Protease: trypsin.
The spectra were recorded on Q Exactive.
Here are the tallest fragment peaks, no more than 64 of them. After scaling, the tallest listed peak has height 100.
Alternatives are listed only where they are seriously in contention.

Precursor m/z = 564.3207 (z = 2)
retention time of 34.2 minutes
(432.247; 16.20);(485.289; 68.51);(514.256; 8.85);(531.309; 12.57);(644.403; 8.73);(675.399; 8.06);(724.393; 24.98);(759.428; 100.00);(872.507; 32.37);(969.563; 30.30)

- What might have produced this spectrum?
  SAPIDIVADVK
ID confidence: confident, 99%
Other possibilities: none found

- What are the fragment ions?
  432.25 [y4]; 485.29 [y9++]; 531.31 [y5]; 644.40 [y6]; 759.43 [y7]; 872.51 [y8]; 969.56 [y9]

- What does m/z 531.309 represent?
  The signal at m/z 531.309 is annotated y5: the last 5 residues (VADVK), charge 1+.

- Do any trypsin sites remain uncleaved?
  None present.

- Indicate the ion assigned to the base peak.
  The signal at m/z 759.428 corresponds to y7, namely the last 7 residues (DIVADVK), charge 1+.

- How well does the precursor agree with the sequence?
  The mass error is +3.1 ppm, as the calculated m/z is 564.3190.